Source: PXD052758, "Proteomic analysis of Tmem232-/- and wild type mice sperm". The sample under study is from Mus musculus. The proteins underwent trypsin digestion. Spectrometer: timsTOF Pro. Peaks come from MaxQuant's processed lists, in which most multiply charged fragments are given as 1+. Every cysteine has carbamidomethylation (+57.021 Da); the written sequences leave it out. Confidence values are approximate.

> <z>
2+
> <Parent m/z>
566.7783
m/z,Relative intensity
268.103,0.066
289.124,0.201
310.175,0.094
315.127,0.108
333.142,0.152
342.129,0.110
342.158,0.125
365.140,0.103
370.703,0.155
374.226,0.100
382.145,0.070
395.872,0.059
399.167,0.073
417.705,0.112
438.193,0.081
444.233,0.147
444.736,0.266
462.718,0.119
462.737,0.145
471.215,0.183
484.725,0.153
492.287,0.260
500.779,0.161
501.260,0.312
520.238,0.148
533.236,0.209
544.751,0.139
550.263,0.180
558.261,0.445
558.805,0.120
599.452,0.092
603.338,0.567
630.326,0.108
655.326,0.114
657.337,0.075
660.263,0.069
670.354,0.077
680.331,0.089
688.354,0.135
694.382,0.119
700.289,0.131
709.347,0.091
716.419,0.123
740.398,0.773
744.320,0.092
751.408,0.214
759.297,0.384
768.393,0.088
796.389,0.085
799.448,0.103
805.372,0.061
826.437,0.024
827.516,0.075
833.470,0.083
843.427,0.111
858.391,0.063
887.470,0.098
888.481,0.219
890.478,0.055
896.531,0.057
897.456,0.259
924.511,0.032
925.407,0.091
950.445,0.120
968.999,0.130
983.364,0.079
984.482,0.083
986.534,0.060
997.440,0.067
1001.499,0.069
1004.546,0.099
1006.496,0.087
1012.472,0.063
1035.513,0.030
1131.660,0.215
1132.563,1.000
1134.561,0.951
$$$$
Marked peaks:
603.338	y5
740.398	y6
370.703	y6^2
887.470	y7
444.233	y7^2
1001.499	y8
501.260	y8^2
744.320	b6
984.482	y8-NH3
471.215	b8-NH3^2
558.261	parent-NH3^2
Best match: MNFHDVITR
ID confidence: very high, 98%
PTMs: none; Precursor error: -6.6 ppm; Intensity explained: 24%; Bonds covered: 5 of 8; From protein: Dynein regulatory complex protein 9 (Iqcg, Q80W32); Position in protein: 186-194; Organism: Mus musculus; Observed mass: 1131.542 Da; Order not shown by the fragments: D5-V6, I7-R9